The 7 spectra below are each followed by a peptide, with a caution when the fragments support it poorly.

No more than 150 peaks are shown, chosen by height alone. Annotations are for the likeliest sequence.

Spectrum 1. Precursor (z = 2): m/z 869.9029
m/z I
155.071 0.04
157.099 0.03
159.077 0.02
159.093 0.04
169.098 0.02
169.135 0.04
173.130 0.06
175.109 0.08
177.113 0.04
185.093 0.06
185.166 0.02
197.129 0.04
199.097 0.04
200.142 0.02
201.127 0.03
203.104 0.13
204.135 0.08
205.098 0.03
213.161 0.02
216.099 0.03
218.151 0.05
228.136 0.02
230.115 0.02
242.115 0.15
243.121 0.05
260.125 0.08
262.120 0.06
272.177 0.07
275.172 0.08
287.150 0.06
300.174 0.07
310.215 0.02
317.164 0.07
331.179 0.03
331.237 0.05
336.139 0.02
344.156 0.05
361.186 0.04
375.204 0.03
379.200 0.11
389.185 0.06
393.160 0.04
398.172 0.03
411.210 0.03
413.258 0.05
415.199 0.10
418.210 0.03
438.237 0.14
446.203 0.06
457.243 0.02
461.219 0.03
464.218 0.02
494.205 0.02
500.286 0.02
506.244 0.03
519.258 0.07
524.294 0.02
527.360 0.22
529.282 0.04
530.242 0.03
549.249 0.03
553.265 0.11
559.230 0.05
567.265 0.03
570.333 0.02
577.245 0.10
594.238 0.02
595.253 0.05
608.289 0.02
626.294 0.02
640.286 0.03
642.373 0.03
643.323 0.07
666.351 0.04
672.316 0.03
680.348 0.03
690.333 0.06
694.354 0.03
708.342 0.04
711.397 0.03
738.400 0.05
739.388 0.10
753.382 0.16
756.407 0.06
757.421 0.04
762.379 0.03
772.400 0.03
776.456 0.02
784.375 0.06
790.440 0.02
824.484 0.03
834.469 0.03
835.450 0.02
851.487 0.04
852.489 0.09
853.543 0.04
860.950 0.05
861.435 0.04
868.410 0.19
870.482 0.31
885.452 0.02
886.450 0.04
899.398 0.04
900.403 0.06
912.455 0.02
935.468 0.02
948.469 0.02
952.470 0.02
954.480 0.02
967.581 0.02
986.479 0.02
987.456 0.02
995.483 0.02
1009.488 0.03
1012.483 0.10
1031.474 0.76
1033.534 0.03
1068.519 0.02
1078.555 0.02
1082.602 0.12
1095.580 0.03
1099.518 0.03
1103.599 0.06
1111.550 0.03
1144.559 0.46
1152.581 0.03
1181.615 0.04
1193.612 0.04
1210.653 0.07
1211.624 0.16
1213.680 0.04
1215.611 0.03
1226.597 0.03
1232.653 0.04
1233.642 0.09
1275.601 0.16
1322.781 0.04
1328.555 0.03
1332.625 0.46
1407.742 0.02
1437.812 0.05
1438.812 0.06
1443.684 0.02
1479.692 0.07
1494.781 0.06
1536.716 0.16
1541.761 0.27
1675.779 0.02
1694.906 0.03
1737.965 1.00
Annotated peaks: no ion series assigned
Sequences that fit: unassigned

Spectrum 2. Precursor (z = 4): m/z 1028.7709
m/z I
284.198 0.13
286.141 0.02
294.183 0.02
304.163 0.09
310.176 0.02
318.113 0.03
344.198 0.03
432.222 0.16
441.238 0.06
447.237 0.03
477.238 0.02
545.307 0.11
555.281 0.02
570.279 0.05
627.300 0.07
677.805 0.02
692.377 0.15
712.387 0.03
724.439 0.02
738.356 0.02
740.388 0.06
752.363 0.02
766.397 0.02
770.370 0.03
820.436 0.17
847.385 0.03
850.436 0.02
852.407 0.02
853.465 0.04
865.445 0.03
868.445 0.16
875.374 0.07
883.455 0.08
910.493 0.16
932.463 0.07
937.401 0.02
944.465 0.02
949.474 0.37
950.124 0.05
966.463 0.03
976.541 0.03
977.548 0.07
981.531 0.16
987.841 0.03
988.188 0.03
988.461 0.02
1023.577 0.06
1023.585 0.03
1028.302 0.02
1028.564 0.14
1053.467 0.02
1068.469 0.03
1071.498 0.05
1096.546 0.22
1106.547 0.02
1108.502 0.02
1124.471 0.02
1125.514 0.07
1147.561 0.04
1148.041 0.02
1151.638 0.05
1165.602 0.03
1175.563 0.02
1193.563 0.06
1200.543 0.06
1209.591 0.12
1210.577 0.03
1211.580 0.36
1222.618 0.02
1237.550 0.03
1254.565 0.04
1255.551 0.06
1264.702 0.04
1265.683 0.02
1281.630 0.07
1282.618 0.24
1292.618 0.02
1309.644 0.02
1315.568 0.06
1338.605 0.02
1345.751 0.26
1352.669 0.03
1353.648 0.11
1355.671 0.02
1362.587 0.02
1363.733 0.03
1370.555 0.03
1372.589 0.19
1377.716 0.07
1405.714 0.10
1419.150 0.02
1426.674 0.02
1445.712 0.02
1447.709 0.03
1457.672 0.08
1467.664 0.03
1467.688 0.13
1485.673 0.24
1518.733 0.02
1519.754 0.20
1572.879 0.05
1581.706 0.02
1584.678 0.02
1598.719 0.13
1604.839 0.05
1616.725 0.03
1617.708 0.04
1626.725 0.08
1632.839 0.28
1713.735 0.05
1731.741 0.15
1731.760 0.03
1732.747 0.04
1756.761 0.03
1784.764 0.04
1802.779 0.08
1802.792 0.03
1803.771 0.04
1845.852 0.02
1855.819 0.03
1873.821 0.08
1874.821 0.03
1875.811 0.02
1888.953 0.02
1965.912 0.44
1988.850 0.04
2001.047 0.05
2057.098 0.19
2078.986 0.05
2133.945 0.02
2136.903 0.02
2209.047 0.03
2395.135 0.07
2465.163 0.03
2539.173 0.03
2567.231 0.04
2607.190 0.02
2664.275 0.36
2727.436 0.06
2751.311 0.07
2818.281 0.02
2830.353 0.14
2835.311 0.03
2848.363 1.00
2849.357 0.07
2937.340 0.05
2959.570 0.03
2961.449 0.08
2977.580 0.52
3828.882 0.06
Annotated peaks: y_2 +YK 310.18, y_3 +H 447.24, y_5 +YQ 738.36, y_6 +N 852.41, y_8 +C[Carbamidomethyl]L 1125.51, y_9 +E 1254.57, y_13 1626.73, y_16 +PLE 1965.91, y_17 +L 2078.99, y_20 +TSQ 2395.14, y_22 +TA 2567.23, y_23 +P 2664.28, y_24 +S 2751.31, y_25 +P 2848.36, y_25+++ 950.12, y_26 +L 2961.45, y_34 3828.88, b_2 +[Carbamidomethyl]-II 284.20, b_7 853.47, b_8 +G 910.49, b_9 +L 1023.58, b_10 +Q 1151.64, y_8-NH3 1108.50, y_25-H2O 2830.35, int. SPT 286.14, int. PTLE 441.24, int. PSPTAT 555.28, int. PTLEE 570.28, int. PTLEEG 627.30, y_25 M+1 2849.36
Sequences that fit:
1) [Carbamidomethyl]-IIPTLEEGLQLPSPTATSQLPLESDAVEC[Carbamidomethyl]LNYQHYK (confidence 0.40)

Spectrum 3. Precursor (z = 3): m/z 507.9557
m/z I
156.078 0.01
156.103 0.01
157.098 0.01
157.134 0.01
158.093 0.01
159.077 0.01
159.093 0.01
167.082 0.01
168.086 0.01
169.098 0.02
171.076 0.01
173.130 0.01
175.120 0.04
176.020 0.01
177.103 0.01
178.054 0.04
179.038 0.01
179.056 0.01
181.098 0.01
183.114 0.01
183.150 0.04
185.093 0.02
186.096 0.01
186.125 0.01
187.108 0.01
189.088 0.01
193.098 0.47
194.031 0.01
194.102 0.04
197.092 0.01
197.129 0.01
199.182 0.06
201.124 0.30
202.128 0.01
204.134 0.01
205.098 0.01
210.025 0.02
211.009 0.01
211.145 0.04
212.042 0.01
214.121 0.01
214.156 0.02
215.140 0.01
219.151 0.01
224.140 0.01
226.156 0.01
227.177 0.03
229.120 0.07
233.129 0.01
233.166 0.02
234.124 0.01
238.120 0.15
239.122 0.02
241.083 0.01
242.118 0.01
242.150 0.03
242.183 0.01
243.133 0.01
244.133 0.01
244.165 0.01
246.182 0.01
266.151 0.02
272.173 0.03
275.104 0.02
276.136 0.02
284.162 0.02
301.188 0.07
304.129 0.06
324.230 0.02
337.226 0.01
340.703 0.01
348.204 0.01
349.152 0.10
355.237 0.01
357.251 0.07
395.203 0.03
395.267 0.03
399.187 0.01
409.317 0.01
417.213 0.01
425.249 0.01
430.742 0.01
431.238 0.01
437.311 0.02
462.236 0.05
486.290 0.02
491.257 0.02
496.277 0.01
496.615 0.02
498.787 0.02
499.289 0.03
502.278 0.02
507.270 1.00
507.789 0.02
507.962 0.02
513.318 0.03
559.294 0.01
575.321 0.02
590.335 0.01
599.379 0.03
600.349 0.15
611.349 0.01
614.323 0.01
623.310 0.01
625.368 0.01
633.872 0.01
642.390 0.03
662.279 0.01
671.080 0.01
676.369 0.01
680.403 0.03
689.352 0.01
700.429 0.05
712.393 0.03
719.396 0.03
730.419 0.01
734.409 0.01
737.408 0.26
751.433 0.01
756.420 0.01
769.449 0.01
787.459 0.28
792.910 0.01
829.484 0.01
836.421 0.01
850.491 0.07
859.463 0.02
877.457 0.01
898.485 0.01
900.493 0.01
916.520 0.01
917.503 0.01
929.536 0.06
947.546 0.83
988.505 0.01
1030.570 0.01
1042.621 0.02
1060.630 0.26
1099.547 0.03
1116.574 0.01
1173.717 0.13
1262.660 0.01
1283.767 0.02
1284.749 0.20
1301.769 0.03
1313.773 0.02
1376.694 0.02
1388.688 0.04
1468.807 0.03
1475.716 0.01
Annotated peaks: y_1 +R 175.12, y_2 +P 272.17, y_4 +QI 513.32, y_5 +S 600.35, y_6 +H 737.41, y_7 +L 850.49, y_8 +P 947.55, y_9 +L 1060.63, y_10 +I 1173.72, y_11 +Q 1301.77, b_2 +[Carbamidomethyl]-YQ 349.15, b_3 +I 462.24, b_4 +L 575.32, y_1-NH3 158.09, y_6-H2O 719.40, y_8-H2O 929.54, y_9-H2O 1042.62, y_11-H2O 1283.77, y_11-NH3 1284.75, y_11-H2O++ 642.39, b_8-H2O++ 496.28, a_1 193.10, prec-NH3+++ 502.28, prec+++ 507.96, int. LP-CO 183.15, int. IL-CO 199.18, int. LP 211.15, int. QI-CO 214.16, int. IL 227.18, int. QI 242.15, int. ILP 324.23, int. PLH 348.20, int. QIL 355.24, int. ILPL 437.31, a_1 M+1 194.10
Sequences that fit:
1) [Carbamidomethyl]-YQILPLHSQIPR (confidence 0.85)
Modifications: carbamidomethylation on the N-terminus
Molecular formula: C70H112N20O18
Backbone bonds with an ion: 10 of 11
Taxon: Homo sapiens
Order not fixed by the main ion series: Q9-I10

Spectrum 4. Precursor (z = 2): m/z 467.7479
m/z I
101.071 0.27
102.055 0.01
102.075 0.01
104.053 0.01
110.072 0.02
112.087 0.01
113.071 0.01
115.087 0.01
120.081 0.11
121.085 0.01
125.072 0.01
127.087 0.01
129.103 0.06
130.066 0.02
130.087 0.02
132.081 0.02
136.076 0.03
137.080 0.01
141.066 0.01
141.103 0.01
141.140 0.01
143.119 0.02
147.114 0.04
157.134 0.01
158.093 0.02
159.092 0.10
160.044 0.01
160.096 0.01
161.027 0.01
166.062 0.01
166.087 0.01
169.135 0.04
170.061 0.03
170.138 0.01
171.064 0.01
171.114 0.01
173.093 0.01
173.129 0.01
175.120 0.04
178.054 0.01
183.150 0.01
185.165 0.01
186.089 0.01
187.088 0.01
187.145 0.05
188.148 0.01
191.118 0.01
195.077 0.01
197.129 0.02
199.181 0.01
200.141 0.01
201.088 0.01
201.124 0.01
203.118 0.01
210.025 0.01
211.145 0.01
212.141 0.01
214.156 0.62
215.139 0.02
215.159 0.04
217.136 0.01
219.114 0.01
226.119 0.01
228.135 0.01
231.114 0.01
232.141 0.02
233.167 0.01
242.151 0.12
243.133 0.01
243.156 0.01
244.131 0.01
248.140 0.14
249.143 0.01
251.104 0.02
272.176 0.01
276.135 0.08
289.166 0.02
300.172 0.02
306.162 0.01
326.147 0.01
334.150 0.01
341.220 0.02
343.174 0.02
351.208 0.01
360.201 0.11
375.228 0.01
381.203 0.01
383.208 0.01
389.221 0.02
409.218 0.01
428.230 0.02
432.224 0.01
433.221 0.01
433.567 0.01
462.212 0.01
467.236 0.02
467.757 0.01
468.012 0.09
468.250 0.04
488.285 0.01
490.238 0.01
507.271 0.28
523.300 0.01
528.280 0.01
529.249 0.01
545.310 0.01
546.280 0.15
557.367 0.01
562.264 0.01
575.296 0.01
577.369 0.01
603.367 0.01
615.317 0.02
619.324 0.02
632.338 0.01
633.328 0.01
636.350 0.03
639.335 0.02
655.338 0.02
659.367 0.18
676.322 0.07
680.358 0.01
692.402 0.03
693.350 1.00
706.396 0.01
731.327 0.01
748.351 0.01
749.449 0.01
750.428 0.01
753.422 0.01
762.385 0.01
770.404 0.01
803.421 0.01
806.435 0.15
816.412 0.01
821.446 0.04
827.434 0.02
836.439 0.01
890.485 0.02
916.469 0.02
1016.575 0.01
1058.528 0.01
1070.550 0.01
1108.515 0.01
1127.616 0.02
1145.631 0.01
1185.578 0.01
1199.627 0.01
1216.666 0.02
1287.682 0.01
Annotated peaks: y_1 +R 175.12, y_2 +G 232.14, y_3 +Q 360.20, y_4 +F 507.27, y_5 +W 693.35, y_6 +L 806.44, b_2 +[Carbamidomethyl]-AL 242.15, b_3 +W 428.23, b_4 +F 575.30, y_1-NH3 158.09, y_3-NH3 343.17, y_5-NH3 676.32, a_1 101.07, a_2 214.16, int. QG 186.09, int. FQ-CO 248.14, int. LW-CO 272.18, int. FQ 276.14, int. LW 300.17, int. WFQ 462.21, imm(R-NH3) 112.09, imm(F) 120.08, imm(W) 159.09, a_1 M+1 102.08, imm(F) M+1 121.09, imm(W) M+1 160.10, a_2 M+1 215.16, b_2 M+1 243.16, int. FQ-CO M+1 249.14
Sequences that fit:
1) [Carbamidomethyl]-ALWFQGR (confidence 0.85)
Modifications: carbamidomethylation on the N-terminus
Molecular formula: C44H63N13O10
Backbone bonds with an ion: 6 of 6
Taxon: Homo sapiens
Order not fixed by the main ion series: none

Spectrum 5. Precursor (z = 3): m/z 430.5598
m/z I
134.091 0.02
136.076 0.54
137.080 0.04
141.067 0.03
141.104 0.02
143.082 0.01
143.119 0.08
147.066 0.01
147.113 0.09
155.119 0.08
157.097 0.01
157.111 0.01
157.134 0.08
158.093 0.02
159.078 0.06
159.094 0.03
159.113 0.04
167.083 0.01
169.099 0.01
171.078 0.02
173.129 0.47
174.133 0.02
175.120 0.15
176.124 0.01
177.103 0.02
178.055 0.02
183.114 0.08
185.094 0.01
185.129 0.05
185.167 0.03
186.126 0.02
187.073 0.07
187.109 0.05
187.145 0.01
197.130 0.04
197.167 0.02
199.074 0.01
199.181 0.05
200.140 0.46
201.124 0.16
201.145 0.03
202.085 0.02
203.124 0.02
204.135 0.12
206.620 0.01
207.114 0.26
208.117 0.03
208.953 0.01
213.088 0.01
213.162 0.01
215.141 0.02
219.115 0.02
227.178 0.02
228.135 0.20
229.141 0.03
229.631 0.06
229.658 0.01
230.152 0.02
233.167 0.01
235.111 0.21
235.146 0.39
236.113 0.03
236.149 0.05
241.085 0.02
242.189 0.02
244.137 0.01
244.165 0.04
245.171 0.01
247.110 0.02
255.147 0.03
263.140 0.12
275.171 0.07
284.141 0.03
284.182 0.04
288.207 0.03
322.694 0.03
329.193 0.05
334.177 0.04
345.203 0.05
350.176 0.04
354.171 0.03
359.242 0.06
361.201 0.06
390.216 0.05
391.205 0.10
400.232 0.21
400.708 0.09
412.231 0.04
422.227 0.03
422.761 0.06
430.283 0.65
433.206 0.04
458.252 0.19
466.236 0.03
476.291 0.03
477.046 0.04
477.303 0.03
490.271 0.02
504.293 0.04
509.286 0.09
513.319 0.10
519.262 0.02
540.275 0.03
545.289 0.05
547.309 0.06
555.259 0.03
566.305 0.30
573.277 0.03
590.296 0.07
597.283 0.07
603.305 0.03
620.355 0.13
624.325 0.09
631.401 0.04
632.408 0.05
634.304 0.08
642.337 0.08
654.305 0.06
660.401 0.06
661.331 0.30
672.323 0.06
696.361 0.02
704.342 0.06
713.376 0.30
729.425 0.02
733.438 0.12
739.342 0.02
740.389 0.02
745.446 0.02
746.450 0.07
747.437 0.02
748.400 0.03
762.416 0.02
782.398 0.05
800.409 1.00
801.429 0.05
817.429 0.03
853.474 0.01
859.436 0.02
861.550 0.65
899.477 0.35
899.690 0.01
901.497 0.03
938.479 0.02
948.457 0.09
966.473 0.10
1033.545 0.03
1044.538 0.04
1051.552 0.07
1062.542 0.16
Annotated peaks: y_1 +K 147.11, y_2 +G 204.14, y_3 +A 275.17, y_4 +H 412.23, y_4++ 206.62, y_5 +P 509.29, y_5++ 255.15, y_6 +G 566.31, y_7 +F 713.38, y_8 +S 800.41, y_8++ 400.71, y_9 +V 899.48, y_10 +Y 1062.54, b_1 +[Carbamidomethyl]-V 157.10, b_2 +A 228.14, b_4 +YV 490.27, y_2-H2O 186.13, y_2-NH3 187.11, y_8-H2O 782.40, y_10-H2O 1044.54, a_2 200.14, int. AYV 334.18, imm(Y) 136.08, imm(Y) M+1 137.08, a_2 M+1 201.15, b_2 M+1 229.14
Sequences that fit:
1) [Carbamidomethyl]-VAYVSFGPHAGK (confidence 0.55)

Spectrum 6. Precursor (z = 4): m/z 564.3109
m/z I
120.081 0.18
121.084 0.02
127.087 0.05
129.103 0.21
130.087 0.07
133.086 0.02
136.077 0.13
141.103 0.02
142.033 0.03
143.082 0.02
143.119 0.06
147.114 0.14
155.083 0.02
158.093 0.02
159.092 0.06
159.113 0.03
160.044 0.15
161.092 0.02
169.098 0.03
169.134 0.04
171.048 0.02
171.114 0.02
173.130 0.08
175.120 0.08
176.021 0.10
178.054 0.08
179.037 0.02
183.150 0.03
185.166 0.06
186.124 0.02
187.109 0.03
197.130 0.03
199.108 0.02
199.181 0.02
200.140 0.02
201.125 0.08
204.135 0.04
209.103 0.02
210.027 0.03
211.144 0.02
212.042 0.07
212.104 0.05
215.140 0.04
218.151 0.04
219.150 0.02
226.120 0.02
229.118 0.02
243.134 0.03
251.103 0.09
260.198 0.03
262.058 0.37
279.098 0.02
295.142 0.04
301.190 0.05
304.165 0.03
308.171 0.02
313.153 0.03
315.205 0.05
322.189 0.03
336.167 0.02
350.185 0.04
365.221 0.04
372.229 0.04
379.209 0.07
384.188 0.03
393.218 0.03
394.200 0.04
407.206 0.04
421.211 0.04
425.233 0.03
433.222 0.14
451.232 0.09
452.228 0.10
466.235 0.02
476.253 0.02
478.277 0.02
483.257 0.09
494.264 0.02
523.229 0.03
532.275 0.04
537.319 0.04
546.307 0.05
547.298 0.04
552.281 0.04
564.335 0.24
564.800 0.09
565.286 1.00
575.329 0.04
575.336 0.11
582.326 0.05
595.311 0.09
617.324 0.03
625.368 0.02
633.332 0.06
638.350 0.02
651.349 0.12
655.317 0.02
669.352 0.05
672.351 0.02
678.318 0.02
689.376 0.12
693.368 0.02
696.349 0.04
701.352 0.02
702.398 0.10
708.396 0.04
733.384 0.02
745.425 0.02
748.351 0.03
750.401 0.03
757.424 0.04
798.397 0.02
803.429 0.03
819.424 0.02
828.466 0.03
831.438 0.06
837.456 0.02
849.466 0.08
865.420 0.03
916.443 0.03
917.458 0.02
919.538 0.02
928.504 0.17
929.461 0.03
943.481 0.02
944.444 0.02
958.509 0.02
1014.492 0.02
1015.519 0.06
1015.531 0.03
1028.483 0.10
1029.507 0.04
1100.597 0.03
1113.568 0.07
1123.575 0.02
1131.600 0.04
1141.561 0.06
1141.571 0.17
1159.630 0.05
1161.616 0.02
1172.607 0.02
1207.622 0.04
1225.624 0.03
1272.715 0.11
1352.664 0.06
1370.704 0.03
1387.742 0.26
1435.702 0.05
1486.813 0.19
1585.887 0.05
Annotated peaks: y_1 +K 147.11, y_2 +A 218.15, y_3 +P 315.21, y_9 1159.63, y_10 +L 1272.72, y_11 +D 1387.74, y_12 +V 1486.81, y_13 +V 1585.89, b_2 +VP 197.13, b_5 +TAN 483.26, b_6 +V 582.33, y_1-H2O 129.10, y_1-NH3 130.09, y_2-H2O 200.14, y_2-NH3 201.13, y_11-NH3 1370.70, b_5-NH3 466.24, b_7-H2O 651.35, a_2 169.13, int. PTAN 384.19
Sequences that fit:
1) VPTANVSVVDLTC[Carbamidomethyl]RLEK[Carbamidomethyl]PAK (confidence 0.60)
2) VPTANVSVVDLTC[Carbamidomethyl]RLE[Carbamidomethyl]KPAK (confidence 0.15)
Same sequence; the site is what is uncertain.

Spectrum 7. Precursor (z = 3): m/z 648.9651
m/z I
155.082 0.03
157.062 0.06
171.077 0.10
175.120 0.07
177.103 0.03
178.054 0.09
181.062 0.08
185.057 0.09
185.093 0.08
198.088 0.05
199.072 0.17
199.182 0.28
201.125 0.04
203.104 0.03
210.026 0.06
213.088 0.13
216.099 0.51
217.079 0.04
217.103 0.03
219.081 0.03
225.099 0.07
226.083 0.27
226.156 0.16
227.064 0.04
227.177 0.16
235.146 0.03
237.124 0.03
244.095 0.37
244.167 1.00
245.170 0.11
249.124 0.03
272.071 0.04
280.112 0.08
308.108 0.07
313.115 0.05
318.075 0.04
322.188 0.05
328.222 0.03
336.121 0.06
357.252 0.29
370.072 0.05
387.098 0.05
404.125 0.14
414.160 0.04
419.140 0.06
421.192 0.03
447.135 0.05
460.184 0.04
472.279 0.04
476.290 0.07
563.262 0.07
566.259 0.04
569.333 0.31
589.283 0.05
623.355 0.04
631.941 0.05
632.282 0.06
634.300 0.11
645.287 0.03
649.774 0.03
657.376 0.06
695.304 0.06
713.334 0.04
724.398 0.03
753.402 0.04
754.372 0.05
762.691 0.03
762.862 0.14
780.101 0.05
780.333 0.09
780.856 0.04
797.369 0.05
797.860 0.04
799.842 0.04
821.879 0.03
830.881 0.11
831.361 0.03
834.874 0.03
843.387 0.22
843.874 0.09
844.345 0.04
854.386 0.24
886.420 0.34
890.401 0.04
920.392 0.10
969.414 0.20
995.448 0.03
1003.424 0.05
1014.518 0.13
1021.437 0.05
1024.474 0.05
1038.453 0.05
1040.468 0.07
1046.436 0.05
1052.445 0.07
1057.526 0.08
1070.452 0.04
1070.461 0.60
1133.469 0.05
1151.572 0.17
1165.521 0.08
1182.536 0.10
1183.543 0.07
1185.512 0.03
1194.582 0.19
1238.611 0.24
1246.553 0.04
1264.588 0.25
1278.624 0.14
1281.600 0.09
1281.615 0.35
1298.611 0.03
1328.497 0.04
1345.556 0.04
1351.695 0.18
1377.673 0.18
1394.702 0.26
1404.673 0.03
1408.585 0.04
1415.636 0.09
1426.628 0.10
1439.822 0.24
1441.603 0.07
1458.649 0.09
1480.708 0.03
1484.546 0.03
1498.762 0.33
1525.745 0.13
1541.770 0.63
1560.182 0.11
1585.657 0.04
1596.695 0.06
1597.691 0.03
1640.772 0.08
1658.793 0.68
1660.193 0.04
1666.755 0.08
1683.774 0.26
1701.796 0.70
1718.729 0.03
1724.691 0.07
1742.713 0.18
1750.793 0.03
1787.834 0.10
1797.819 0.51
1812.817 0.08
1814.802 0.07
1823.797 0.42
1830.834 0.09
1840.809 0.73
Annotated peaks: y_2 +PK 244.17, y_3 +L 357.25, y_4 +D 472.28, y_5 +P 569.33, y_8 +DDS 886.42, y_9 +K[Carbamyl] 1057.53, y_10 +H 1194.58, y_11 +S 1281.60, y_12 +L 1394.70, y_13 +F 1541.77, y_14 +C[Carbamidomethyl] 1701.80, y_15 +E 1830.83, b_2 +NE 244.10, b_3 +C[Carbamidomethyl] 404.13, y_2-H2O 226.16, y_7-NH3 754.37, y_10-NH3++ 589.28, y_11-NH3 1264.59, y_12-NH3 1377.67, y_14-H2O 1683.77, y_15-H2O 1812.82, b_2-H2O 226.08, b_2-NH3 227.06, b_3-NH3 387.10, a_2 216.10, int. C[Carbamidomethyl]FL 421.19, a_2 M+1 217.10, y_2 M+1 245.17
Sequences that fit:
1) NEC[Carbamidomethyl]FLSHK[Carbamyl]DDSPDLPK (confidence 0.85)
Modifications: carbamidomethylation on C3 and carbamylation on K8
Molecular formula: C82H125N23O30S
Backbone bonds with an ion: 12 of 15
Taxon: Bos taurus
Order not fixed by the main ion series: D9-S11, P15-K16

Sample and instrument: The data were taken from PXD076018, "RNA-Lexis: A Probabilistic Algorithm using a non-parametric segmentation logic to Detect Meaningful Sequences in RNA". Sample: Homo sapiens. Enzymatic digestion was performed using trypsin. Analysis was carried out on Orbitrap Exploris 480. The peak lists were processed by MaxQuant, which moves fragments of known charge to their 1+ m/z.